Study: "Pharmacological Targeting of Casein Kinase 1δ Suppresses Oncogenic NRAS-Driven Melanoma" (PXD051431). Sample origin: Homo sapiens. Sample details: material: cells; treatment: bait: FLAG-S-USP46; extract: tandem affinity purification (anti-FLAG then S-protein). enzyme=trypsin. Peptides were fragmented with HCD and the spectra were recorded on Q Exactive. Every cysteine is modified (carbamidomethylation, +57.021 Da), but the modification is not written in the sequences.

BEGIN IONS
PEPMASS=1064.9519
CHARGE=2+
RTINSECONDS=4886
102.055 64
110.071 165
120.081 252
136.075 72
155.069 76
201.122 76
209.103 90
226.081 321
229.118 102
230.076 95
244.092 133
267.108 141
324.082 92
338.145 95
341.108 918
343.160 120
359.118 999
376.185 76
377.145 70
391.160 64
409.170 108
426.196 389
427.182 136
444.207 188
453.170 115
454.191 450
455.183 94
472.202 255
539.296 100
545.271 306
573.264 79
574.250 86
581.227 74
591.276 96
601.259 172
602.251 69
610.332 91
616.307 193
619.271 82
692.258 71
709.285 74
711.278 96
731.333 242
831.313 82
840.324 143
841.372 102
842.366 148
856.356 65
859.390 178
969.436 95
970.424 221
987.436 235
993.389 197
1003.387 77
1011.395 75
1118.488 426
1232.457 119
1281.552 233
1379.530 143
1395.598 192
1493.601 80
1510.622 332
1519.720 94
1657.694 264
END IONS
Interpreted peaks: 545.271 [y4] | 616.307 [y5 +A] | 731.333 [y6 +D] | 859.390 [y7 +Q] | 1118.488 [y9 +MQ] | 1281.552 [y10 +Y] | 1395.598 [y11 +N] | 1510.622 [y12 +D] | 1657.694 [y13 +F] | 244.092 [b2 +EN] | 359.118 [b3 +D] | 472.202 [b4 +L] | 619.271 [b5 +F] | 1011.395 [b8 +DNY] | 842.366 [y7-NH3] | 969.436 [y8-H2O] | 970.424 [y8-NH3] | 1493.601 [y12-NH3] | 226.081 [b2-H2O] | 341.108 [b3-H2O] | 454.191 [b4-H2O] | 601.259 [b5-H2O] | 831.313 [b7-NH3] | 993.389 [b8-H2O] | 102.055 [a1] | 444.207 [a4] | 591.276 [a5] | 201.122 [int DL-CO] | 209.103 [int AH] | 229.118 [int DL] | 230.076 [int ND] | 267.108 [int HE] | 338.145 [int AHE] | 343.160 [int NDL] | 376.185 [int DLF] | 377.145 [int FDN] | 453.170 [int DAHE] | 110.071 [imm. H] | 120.081 [imm. F] | 136.075 [imm. Y]
Candidate: ENDLFDNYMQQDAHEFL, probability 0.99
Mods: none; Elemental formula: C93H129N23O33S; Intensity explained: 76%; Bond coverage: 11 of 16; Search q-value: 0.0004; Organism: Homo sapiens